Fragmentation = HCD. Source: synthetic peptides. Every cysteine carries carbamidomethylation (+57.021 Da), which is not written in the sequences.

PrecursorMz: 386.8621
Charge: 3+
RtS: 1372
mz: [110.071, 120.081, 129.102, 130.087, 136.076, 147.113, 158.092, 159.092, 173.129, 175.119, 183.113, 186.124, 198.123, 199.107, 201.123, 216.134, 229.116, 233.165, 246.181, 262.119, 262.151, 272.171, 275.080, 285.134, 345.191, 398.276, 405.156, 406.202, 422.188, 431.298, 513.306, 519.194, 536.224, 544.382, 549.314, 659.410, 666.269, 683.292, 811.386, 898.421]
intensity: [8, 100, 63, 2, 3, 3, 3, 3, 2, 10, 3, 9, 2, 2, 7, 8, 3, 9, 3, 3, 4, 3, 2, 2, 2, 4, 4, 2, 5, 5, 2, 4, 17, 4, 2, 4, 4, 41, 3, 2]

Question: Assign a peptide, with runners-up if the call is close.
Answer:
1. FLSKFNCSR | 99%

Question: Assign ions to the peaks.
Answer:
mz,ion
120.08,Imm-F
683.29,y5
536.22,y4
175.12,y1
233.17,a2
216.13,SK internal
201.12,LS internal
519.19,y4-NH3
262.15,y2
405.16,y3-NH3
666.27,y5-NH3
183.11,LS-H2O internal
811.39,y6
158.09,y1-NH3
262.12,FN internal
198.12,SK-H2O internal
898.42,y7
406.20,y6^2
173.13,LS-CO internal
275.08,NC internal